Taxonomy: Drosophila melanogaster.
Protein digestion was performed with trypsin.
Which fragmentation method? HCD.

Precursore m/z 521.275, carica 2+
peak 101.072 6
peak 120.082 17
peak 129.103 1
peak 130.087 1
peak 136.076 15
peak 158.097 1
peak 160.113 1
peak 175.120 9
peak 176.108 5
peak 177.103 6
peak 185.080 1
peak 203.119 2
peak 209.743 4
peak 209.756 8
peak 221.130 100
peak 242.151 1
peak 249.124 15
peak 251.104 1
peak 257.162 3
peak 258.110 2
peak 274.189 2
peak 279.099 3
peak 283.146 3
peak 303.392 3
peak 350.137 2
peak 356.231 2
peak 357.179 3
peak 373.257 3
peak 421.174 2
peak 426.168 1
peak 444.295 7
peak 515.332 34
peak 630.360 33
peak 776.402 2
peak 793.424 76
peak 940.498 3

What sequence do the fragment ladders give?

For the precursor at m/z 521.275 in charge state 2+, the neutral mass is 1040.535 Da.

y ions read from the C-terminal end; the starting point is water plus a proton (19.018):
y1 175.120: +156.102 = R
y2 274.189: +99.069 = V
y3 373.257: +99.068 = V
y4 444.295: +71.038 = A
y5 515.332: +71.037 = A
y6 630.360: +115.028 = D
y7 793.424: +163.064 = Y
y8 940.498: +147.074 = F
From the last y ion up to MH+: 101.04 = T

The peptide in the match is TFYDAAVVR, at 1040.529 Da by calculation.

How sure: 99%
Labelled peaks: 120.082: imm(F) | 136.076: imm(Y) | 175.120: y1+ | 221.130: a2+ | 242.151: int(AAV) | 249.124: b2+ | 251.104: int(YD-CO) | 257.162: y2-NH3+ | 258.110: int(DAA) | 274.189: y2+ | 279.099: int(YD) | 350.137: int(YDA) | 356.231: y3-NH3+ | 357.179: int(DAAV) | 373.257: y3+ | 421.174: int(YDAA) | 426.168: int(FYD) | 444.295: y4+ | 515.332: y5+ | 630.360: y6+ | 776.402: y7-NH3+ | 793.424: y7+ | 940.498: y8+